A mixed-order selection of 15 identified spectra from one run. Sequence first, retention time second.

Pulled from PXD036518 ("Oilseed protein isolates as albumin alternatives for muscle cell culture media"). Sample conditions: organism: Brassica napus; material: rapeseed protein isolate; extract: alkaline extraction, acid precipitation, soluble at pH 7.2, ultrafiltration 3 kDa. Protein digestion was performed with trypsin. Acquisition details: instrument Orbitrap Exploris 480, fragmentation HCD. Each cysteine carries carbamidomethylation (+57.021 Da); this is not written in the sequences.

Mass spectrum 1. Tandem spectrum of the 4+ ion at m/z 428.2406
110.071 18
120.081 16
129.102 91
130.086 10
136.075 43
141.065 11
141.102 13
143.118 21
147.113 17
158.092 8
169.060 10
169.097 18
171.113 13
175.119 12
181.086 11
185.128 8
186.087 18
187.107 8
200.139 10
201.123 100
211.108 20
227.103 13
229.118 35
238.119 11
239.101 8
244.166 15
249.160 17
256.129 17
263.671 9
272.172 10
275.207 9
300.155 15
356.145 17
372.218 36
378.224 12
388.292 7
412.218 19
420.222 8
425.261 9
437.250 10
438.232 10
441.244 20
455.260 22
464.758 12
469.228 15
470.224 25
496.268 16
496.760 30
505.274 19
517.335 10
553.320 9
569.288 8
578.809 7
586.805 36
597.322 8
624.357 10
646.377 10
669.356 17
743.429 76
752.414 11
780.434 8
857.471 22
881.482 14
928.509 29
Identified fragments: 129.102 (y1-H2O) | 130.086 (y1-NH3) | 147.113 (y1) | 200.139 (b2) | 238.119 (internal PAS-H2O) | 256.129 (internal PAS) | 275.207 (y2) | 300.155 (internal DIA) | 356.145 (internal PEE) | 372.218 (y6++) | 388.292 (y3) | 437.250 (b5-H2O) | 438.232 (b5-NH3) | 455.260 (b5) | 464.758 (y8++) | 469.228 (internal PEEL) | 470.224 (internal PASVD) | 517.335 (y4) | 578.809 (y10++) | 597.322 (internal PEELK) | 646.377 (y5) | 669.356 (b7) | 743.429 (y6) | 857.471 (y7) | 928.509 (y8)
Match: AKPASVDIANPEELKK
Reliability: 99%
Alternatives: none
Retention time: 34.9 min

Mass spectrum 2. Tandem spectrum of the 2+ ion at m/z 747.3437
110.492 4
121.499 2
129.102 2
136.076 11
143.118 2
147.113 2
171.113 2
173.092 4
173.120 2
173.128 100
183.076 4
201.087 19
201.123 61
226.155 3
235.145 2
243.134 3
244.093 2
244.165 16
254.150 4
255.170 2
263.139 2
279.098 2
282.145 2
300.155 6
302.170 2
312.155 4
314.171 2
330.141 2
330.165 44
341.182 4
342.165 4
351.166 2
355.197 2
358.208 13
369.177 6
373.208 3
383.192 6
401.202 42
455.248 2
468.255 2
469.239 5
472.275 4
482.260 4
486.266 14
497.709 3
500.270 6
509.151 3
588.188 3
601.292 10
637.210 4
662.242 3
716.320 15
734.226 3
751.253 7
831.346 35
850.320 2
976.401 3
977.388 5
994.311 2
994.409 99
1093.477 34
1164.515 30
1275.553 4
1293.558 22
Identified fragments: 129.102 (y1-H2O) | 136.076 (imm(Y)) | 143.118 (internal AV-CO) | 147.113 (y1) | 171.113 (internal AV) | 173.092 (internal EA-CO) | 173.128 (a2) | 183.076 (internal EA-H2O) | 201.087 (internal EA) | 201.123 (b2) | 226.155 (y2-H2O) | 235.145 (internal VY-CO) | 243.134 (internal IE) | 244.093 (internal DQ) | 244.165 (y2) | 263.139 (internal VY) | 279.098 (internal YD) | 282.145 (internal EAV-H2O) | 300.155 (internal EAV) | 302.170 (a3) | 312.155 (b3-H2O) | 314.171 (internal IEA) | 330.165 (b3) | 341.182 (y3-NH3) | 358.208 (y3) | 373.208 (a4) | 383.192 (b4-H2O) | 401.202 (b4) | 468.255 (y4-H2O) | 469.239 (y4-NH3) | 472.275 (a5) | 482.260 (b5-H2O) | 486.266 (y4) | 497.709 (y8++) | 500.270 (b5) | 509.151 (internal YDDD) | 601.292 (y5) | 716.320 (y6) | 831.346 (y7) | 976.401 (y8-H2O) | 977.388 (y8-NH3) | 994.409 (y8) | 1093.477 (y9) | 1164.515 (y10) | 1275.553 (y11-H2O) | 1293.558 (y11)
Match: SIEAVYDDDQNPK
Reliability: 99%
Alternatives: none
Retention time: 38.7 min

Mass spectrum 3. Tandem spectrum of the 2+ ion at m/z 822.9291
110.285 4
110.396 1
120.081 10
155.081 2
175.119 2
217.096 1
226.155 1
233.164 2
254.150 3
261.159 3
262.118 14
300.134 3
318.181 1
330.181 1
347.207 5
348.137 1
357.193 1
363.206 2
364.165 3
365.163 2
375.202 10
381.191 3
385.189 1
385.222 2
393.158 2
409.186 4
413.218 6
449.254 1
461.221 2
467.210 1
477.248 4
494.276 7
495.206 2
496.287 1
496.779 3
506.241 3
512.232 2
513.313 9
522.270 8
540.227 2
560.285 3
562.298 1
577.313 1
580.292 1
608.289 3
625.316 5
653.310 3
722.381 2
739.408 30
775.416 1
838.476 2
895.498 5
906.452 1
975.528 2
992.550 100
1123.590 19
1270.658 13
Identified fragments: 120.081 (imm(F)) | 155.081 (internal PG) | 175.119 (y1) | 233.164 (internal FL-CO) | 254.150 (internal PGV) | 261.159 (internal FL) | 262.118 (b3) | 318.181 (internal GFL) | 347.207 (a4) | 357.193 (b4-H2O) | 375.202 (b4) | 385.189 (internal MPGV) | 494.276 (a5) | 496.287 (y4-NH3) | 496.779 (y9++) | 513.313 (y4) | 522.270 (b5) | 562.298 (y10++) | 625.316 (a6) | 653.310 (b6) | 722.381 (y6-NH3) | 739.408 (y6) | 838.476 (y7) | 895.498 (y8) | 906.452 (b9) | 975.528 (y9-NH3) | 992.550 (y9) | 1123.590 (y10) | 1270.658 (y11)
Match: GGFLFMPGVPEPIQR
Reliability: 99%
Alternatives: none
Retention time: 62.1 min

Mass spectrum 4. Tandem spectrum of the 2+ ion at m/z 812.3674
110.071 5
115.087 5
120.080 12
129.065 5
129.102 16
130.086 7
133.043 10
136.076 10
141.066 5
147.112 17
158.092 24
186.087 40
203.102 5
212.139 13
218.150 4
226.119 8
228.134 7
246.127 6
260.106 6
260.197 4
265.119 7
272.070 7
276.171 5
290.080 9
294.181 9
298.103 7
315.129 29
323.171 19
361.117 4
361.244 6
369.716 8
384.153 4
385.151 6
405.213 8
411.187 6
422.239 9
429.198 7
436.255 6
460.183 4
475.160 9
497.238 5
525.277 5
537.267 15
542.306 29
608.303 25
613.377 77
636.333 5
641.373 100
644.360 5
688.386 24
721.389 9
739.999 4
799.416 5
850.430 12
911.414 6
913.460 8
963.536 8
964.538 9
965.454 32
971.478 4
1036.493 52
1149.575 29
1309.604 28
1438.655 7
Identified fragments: 120.080 (imm(F)) | 129.102 (y1-H2O) | 130.086 (y1-NH3) | 133.043 (imm(C(cam))) | 147.112 (y1) | 158.092 (a2) | 186.087 (b2) | 272.070 (internal EC-H2O) | 276.171 (y2-H2O) | 290.080 (internal EC) | 294.181 (y2) | 298.103 (b3-NH3) | 315.129 (b3) | 361.117 (internal AEC) | 405.213 (y3-NH3) | 422.239 (y3) | 429.198 (internal LADE) | 460.183 (internal CLAD) | 475.160 (b4) | 537.267 (y4) | 608.303 (y5) | 721.389 (y6) | 850.430 (y7) | 965.454 (y8) | 1036.493 (y9) | 1149.575 (y10) | 1309.604 (y11) | 1438.655 (y12)
Match: NAECLADELADQFK
Reliability: 99%
Alternatives: none
Retention time: 56.5 min

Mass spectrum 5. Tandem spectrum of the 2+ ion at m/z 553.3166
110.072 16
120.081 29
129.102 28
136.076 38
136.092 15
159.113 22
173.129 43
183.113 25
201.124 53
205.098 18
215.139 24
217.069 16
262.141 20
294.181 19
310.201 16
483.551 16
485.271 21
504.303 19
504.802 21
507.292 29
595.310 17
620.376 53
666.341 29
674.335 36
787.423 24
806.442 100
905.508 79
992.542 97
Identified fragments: 120.081 (imm(F)) | 129.102 (y1-H2O) | 173.129 (a2) | 183.113 (b2-H2O) | 201.124 (b2) | 294.181 (y2) | 507.292 (y5) | 620.376 (y6) | 806.442 (y8) | 905.508 (y9) | 992.542 (y10)
Match: ISVGELGGVFK
Reliability: 99%
Alternatives: none
Retention time: 52.9 min

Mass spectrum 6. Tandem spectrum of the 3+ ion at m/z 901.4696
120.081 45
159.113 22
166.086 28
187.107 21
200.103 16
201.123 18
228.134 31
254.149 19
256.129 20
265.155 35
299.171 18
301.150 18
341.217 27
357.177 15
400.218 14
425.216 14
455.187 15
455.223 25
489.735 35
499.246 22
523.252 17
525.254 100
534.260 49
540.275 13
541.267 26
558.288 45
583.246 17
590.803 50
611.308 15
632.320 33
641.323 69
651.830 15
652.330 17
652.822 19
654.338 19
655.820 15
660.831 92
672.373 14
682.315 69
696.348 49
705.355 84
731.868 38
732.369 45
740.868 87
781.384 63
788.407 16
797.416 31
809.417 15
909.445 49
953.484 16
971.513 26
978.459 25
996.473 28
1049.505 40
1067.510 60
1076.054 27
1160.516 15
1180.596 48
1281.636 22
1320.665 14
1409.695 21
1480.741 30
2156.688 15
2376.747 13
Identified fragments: 120.081 (imm(F)) | 159.113 (internal SV-CO) | 166.086 (y1) | 187.107 (internal SV) | 200.103 (internal GAA) | 201.123 (internal IS) | 228.134 (internal QV) | 265.155 (y2) | 299.171 (internal ANL) | 301.150 (internal TGAA) | 341.217 (internal NLL) | 357.177 (internal EQV) | 400.218 (internal QSAL) | 455.187 (b4) | 455.223 (b8++) | 489.735 (b9-H2O++) | 525.254 (b10-H2O++) | 534.260 (b10++) | 583.246 (b5) | 590.803 (b11++) | 632.320 (b12-H2O++) | 641.323 (b12++) | 660.831 (b13-H2O++) | 682.315 (b6) | 696.348 (b14-H2O++) | 705.355 (b14++) | 731.868 (b15-H2O++) | 732.369 (b15-NH3++) | 740.868 (b15++) | 781.384 (b7) | 788.407 (b16-H2O++) | 797.416 (b16++) | 909.445 (b8) | 953.484 (b20-H2O++) | 978.459 (b9-H2O) | 996.473 (b9) | 1049.505 (b10-H2O) | 1067.510 (b10) | 1076.054 (b22++) | 1180.596 (b11) | 1281.636 (b12) | 1320.665 (b13-H2O) | 1409.695 (b14) | 1480.741 (b15)
Match: TSHEQVVQSALTGAAISTAANLLSSVF
Reliability: 99%
Alternatives: none
Retention time: 72.3 min

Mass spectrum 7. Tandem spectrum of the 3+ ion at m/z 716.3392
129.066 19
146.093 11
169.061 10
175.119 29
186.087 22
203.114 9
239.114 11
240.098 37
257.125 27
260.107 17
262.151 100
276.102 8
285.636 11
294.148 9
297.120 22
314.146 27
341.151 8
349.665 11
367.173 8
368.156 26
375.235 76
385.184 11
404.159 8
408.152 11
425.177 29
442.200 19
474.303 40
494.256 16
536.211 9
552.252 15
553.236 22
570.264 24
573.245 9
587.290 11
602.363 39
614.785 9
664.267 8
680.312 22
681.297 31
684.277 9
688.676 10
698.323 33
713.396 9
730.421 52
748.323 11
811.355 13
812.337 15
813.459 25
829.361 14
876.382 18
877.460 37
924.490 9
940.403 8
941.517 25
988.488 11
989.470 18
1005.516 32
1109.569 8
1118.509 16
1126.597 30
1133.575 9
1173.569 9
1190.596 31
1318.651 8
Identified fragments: 175.119 (y1) | 186.087 (internal QG) | 239.114 (b2-H2O) | 240.098 (b2-NH3) | 257.125 (b2) | 260.107 (internal QM) | 262.151 (y2) | 276.102 (internal QM[+15.9949]) | 314.146 (internal QQG) | 367.173 (b3-H2O) | 368.156 (b3-NH3) | 375.235 (y3) | 385.184 (b3) | 404.159 (internal QQM[+15.9949]) | 425.177 (b4-NH3) | 442.200 (b4) | 474.303 (y4) | 494.256 (y8-H2O++) | 552.252 (b5-H2O) | 553.236 (b5-NH3) | 570.264 (b5) | 587.290 (y10-NH3++) | 602.363 (y5) | 680.312 (b6-H2O) | 681.297 (b6-NH3) | 698.323 (b6) | 713.396 (y6-NH3) | 730.421 (y6) | 811.355 (b7-H2O) | 812.337 (b7-NH3) | 813.459 (y7-CH4SO) | 829.361 (b7) | 877.460 (y7) | 940.403 (b8-NH3) | 941.517 (y8-CH4SO) | 988.488 (y8-NH3) | 1005.516 (y8) | 1126.597 (y10-CH4SO) | 1133.575 (y9) | 1173.569 (y10-NH3) | 1190.596 (y10) | 1318.651 (y11)
Match: QQQGQQMQGQQM[+15.9949]QQVISR
Reliability: 99%
Alternatives: none
Retention time: 32.8 min

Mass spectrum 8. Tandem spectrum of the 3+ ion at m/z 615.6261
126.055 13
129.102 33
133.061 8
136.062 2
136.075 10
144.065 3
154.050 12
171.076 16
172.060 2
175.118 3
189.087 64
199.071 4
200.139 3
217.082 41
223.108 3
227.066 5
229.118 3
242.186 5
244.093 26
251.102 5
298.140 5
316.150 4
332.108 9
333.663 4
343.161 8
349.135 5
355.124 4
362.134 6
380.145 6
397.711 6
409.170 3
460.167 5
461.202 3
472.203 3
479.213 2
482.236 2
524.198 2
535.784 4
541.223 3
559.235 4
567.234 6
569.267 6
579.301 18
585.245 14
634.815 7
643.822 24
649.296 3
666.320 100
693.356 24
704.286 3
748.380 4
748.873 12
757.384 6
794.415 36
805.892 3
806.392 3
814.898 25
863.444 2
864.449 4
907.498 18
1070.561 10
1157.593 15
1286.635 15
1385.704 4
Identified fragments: 136.075 (imm(Y)) | 175.118 (y1) | 189.087 (a2) | 199.071 (b2-H2O) | 217.082 (b2) | 223.108 (internal SY-CO) | 229.118 (internal VE) | 242.186 (internal IK) | 244.093 (internal DQ) | 251.102 (internal SY) | 298.140 (internal VES-H2O) | 316.150 (internal VES) | 332.108 (b3) | 333.663 (y6++) | 343.161 (internal DQV) | 362.134 (internal ESY-H2O) | 380.145 (internal ESY) | 397.711 (y7++) | 460.167 (b4) | 472.203 (internal EDQV) | 479.213 (internal VESY) | 482.236 (y4) | 535.784 (y9++) | 541.223 (b5-H2O) | 559.235 (b5) | 569.267 (y5) | 579.301 (y10++) | 634.815 (y11-H2O++) | 643.822 (y11++) | 649.296 (y6-NH3) | 666.320 (y6) | 693.356 (y12++) | 748.380 (y13-H2O++) | 748.873 (y13-NH3++) | 757.384 (y13++) | 794.415 (y7) | 805.892 (y14-H2O++) | 806.392 (y14-NH3++) | 814.898 (y14++) | 907.498 (y8) | 1070.561 (y9) | 1157.593 (y10) | 1286.635 (y11) | 1385.704 (y12)
Match: SEDQVESYIKPSSYGR
Reliability: 99%
Alternatives: none
Retention time: 41.0 min

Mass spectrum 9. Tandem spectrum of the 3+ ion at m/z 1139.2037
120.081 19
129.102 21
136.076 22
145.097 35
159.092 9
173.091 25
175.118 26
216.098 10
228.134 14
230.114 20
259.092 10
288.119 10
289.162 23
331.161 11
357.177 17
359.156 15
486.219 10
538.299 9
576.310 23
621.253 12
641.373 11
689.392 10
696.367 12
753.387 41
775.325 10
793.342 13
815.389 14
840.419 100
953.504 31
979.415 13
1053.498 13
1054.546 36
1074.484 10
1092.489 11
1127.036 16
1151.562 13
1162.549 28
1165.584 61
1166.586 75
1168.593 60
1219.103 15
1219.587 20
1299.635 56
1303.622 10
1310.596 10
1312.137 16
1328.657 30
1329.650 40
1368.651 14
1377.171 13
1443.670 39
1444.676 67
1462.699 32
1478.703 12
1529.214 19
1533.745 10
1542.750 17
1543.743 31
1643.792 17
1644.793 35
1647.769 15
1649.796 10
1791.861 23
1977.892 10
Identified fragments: 120.081 (imm(F)) | 136.076 (imm(Y)) | 145.097 (a2) | 159.092 (imm(W)) | 173.091 (b2) | 175.118 (y1) | 216.098 (internal TN) | 230.114 (b3) | 288.119 (internal GET) | 331.161 (a4) | 359.156 (b4) | 538.299 (y4) | 696.367 (y6) | 753.387 (y7) | 775.325 (b8-H2O) | 793.342 (b8) | 815.389 (y15-H2O++) | 840.419 (y8) | 953.504 (y9) | 979.415 (b9) | 1053.498 (y19++) | 1054.546 (y10) | 1074.484 (b10-H2O) | 1092.489 (b10) | 1127.036 (y20++) | 1151.562 (y11-NH3) | 1162.549 (y21++) | 1168.593 (y11) | 1219.103 (y22++) | 1299.635 (y12) | 1303.622 (y23-NH3++) | 1310.596 (b12) | 1312.137 (y23++) | 1444.676 (y13-H2O) | 1462.699 (y13) | 1478.703 (y26++) | 1529.214 (y27++) | 1533.745 (y14) | 1647.769 (y15) | 1977.892 (y18)
Match: TAGETGFEWIAFKTNDNAYMNTLSGGTSYLR
Reliability: 99%
Alternatives: none
Retention time: 61.2 min

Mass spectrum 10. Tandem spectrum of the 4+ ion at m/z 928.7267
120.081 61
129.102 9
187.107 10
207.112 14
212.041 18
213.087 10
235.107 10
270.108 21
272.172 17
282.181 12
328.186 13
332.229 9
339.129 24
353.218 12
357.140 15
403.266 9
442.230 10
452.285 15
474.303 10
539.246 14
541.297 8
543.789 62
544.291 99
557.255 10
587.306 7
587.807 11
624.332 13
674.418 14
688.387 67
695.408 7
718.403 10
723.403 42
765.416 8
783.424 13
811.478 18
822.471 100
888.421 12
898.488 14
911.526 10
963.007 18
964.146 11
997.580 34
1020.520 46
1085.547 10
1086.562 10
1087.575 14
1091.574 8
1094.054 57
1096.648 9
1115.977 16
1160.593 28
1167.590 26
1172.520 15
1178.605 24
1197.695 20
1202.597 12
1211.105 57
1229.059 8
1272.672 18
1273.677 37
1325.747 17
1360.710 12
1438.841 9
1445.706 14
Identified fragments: 120.081 (imm(F)) | 129.102 (y1-H2O) | 187.107 (internal VS) | 207.112 (internal SF-CO) | 213.087 (internal PD) | 235.107 (internal SF) | 270.108 (internal PDG) | 282.181 (b3) | 332.229 (y3) | 353.218 (b4) | 357.140 (internal PDGS) | 403.266 (y4) | 452.285 (b5) | 474.303 (y5) | 557.255 (internal PDGSIS) | 624.332 (b7) | 674.418 (y7) | 695.408 (a8) | 723.403 (b8) | 811.478 (y8) | 822.471 (b9) | 898.488 (y17++) | 963.007 (y18++) | 964.146 (y27+++) | 997.580 (y10) | 1020.520 (y19++) | 1085.547 (y20-NH3++) | 1091.574 (b12) | 1094.054 (y20++) | 1096.648 (y11) | 1160.593 (b13-H2O) | 1167.590 (y21++) | 1178.605 (b13) | 1197.695 (y12) | 1202.597 (y22-NH3++) | 1211.105 (y22++) | 1273.677 (b14-H2O) | 1325.747 (y13) | 1360.710 (b15-H2O) | 1438.841 (y14) | 1445.706 (y27++)
Match: APIAVGDVVPDGSISFFDENDQLQTVSVHSLAAGKK
Reliability: 99%
Alternatives: none
Retention time: 58.3 min

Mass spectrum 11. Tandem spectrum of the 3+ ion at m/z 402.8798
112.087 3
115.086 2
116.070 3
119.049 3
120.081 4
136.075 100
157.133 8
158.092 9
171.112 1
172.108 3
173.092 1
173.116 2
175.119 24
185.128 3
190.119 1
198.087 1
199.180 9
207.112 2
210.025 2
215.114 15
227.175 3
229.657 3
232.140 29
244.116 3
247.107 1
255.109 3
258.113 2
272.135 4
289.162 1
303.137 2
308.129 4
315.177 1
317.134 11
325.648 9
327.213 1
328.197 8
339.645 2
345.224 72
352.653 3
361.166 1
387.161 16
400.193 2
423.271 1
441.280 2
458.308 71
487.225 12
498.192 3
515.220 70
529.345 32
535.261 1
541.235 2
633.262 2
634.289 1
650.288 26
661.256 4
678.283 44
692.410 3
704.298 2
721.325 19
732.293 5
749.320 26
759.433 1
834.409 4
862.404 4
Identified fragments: 112.087 (imm(R-NH3)) | 136.075 (imm(Y)) | 157.133 (internal AI-CO) | 158.092 (y1-NH3) | 171.112 (internal IG) | 173.116 (y3++) | 175.119 (y1) | 185.128 (internal AI) | 199.180 (internal II-CO) | 215.114 (y2-NH3) | 227.175 (internal II) | 229.657 (y4++) | 232.140 (y2) | 255.109 (b2-NH3) | 258.113 (b4++) | 272.135 (b2) | 327.213 (y3-H2O) | 328.197 (y3-NH3) | 339.645 (b5++) | 345.224 (y3) | 387.161 (b3) | 400.193 (internal RDQ) | 441.280 (y4-NH3) | 458.308 (y4) | 487.225 (a4) | 498.192 (b4-NH3) | 515.220 (b4) | 529.345 (y5) | 650.288 (a5) | 661.256 (b5-NH3) | 678.283 (b5) | 692.410 (y6) | 721.325 (a6) | 732.293 (b6-NH3) | 749.320 (b6) | 834.409 (a7) | 862.404 (b7)
Match: DRDQYAIIGR
Reliability: 99%
Alternatives: none
Retention time: 38.7 min

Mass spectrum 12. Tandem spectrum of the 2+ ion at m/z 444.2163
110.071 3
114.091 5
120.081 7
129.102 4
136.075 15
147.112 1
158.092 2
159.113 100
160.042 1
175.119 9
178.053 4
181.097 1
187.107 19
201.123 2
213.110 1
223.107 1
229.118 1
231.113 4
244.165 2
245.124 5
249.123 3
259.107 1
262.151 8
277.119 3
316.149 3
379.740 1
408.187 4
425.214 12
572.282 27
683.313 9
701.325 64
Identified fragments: 120.081 (imm(F)) | 136.075 (imm(Y)) | 158.092 (y1-NH3) | 159.113 (a2) | 175.119 (y1) | 187.107 (b2) | 201.123 (internal VE-CO) | 229.118 (internal VE) | 245.124 (y2-NH3) | 249.123 (internal EF-CO) | 259.107 (internal EF-H2O) | 262.151 (y2) | 277.119 (internal EF) | 316.149 (b3) | 408.187 (y3-NH3) | 425.214 (y3) | 572.282 (y4) | 683.313 (y5-H2O) | 701.325 (y5)
Match: SVEFYSR
Reliability: 98%
Alternatives: none
Retention time: 36.9 min

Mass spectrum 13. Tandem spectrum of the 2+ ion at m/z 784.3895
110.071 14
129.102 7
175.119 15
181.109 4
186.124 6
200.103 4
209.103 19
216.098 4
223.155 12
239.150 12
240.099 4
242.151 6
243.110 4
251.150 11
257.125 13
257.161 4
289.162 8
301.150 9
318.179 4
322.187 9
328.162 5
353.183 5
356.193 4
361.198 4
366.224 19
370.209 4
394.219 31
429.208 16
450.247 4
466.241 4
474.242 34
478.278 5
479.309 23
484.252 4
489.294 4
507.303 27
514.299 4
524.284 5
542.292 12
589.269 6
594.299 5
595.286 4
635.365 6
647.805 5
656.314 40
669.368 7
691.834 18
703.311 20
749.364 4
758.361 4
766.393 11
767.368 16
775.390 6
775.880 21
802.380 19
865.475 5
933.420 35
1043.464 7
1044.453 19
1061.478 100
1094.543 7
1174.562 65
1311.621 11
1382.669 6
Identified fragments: 110.071 (imm(H)) | 175.119 (y1) | 181.109 (internal AH-CO) | 186.124 (b2) | 209.103 (internal AH) | 223.155 (internal HI-CO) | 239.150 (b3-H2O) | 242.151 (internal IQ) | 251.150 (internal HI) | 257.161 (b3) | 322.187 (internal AHI) | 366.224 (a4) | 394.219 (b4) | 450.247 (internal AHIQ) | 474.242 (y4) | 479.309 (a5) | 489.294 (b5-H2O) | 507.303 (b5) | 589.269 (y5) | 635.365 (b6) | 647.805 (y11-NH3++) | 656.314 (y11++) | 691.834 (y12++) | 703.311 (y6) | 775.390 (p-H2O++) | 775.880 (p-NH3++) | 802.380 (y7) | 865.475 (b8) | 933.420 (y8) | 1043.464 (y9-H2O) | 1044.453 (y9-NH3) | 1061.478 (y9) | 1094.543 (b10) | 1174.562 (y10) | 1311.621 (y11) | 1382.669 (y12)
Match: GKAHIQMVNDNGQR
Reliability: 99%
Alternatives: none
Retention time: 30.1 min

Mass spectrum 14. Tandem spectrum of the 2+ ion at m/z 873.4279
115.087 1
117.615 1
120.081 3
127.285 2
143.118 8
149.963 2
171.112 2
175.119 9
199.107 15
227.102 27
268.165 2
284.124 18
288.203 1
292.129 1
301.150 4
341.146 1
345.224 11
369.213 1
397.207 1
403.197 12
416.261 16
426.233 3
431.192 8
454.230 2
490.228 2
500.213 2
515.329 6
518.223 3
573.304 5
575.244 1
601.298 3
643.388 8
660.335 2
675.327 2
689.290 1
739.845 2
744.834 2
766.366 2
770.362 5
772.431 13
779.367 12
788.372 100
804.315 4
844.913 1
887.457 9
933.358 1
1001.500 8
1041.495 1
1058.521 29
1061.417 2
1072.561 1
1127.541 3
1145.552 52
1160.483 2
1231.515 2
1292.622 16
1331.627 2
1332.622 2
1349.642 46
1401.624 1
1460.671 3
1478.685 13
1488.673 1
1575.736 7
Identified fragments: 120.081 (imm(F)) | 143.118 (a2) | 171.112 (b2) | 175.119 (y1) | 199.107 (internal PE-CO) | 227.102 (internal PE) | 268.165 (b3) | 284.124 (internal PEG) | 288.203 (y2) | 292.129 (internal GFS) | 345.224 (y3) | 369.213 (a4) | 397.207 (b4) | 416.261 (y4) | 426.233 (a5) | 431.192 (internal PEGF) | 454.230 (b5) | 515.329 (y5) | 518.223 (internal PEGFS) | 573.304 (a6) | 575.244 (internal PEGFSG) | 601.298 (b6) | 643.388 (y6) | 675.327 (y13++) | 739.845 (y14++) | 772.431 (y7) | 779.367 (y15-H2O++) | 788.372 (y15++) | 844.913 (y16++) | 887.457 (y8) | 1001.500 (y9) | 1041.495 (y10-NH3) | 1058.521 (y10) | 1127.541 (y11-H2O) | 1145.552 (y11) | 1231.515 (b12) | 1292.622 (y12) | 1331.627 (y13-H2O) | 1332.622 (y13-NH3) | 1349.642 (y13) | 1401.624 (b14) | 1460.671 (y14-H2O) | 1478.685 (y14) | 1575.736 (y15)
Match: GLPEGFSGNDEQVAGIR
Reliability: 99%
Alternatives: none
Retention time: 47.9 min

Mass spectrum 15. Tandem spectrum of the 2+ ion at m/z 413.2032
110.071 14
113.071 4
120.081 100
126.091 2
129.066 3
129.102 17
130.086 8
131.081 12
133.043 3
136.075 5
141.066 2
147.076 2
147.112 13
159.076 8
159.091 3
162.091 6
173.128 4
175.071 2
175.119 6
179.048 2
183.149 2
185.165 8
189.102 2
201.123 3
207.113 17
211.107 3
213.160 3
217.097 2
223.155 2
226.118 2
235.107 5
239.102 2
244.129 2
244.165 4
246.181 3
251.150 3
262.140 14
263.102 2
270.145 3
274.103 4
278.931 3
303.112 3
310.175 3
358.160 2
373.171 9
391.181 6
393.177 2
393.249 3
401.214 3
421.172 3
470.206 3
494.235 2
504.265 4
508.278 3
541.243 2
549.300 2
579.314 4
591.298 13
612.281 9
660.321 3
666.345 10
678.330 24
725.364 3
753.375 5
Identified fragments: 120.081 (imm(F)) | 129.102 (y1-H2O) | 130.086 (y1-NH3) | 147.076 (internal SS-CO) | 147.112 (y1) | 173.128 (internal SL-CO) | 175.071 (internal SS) | 201.123 (internal SL) | 207.113 (a2) | 217.097 (b2-H2O) | 235.107 (b2) | 244.129 (y2-H2O) | 262.140 (y2) | 358.160 (internal LED) | 373.171 (y3-H2O) | 391.181 (y3) | 504.265 (y4) | 591.298 (y5) | 660.321 (y6-H2O) | 678.330 (y6)
Match: FSSLEDK
Reliability: 99%
Alternatives: none
Retention time: 32.5 min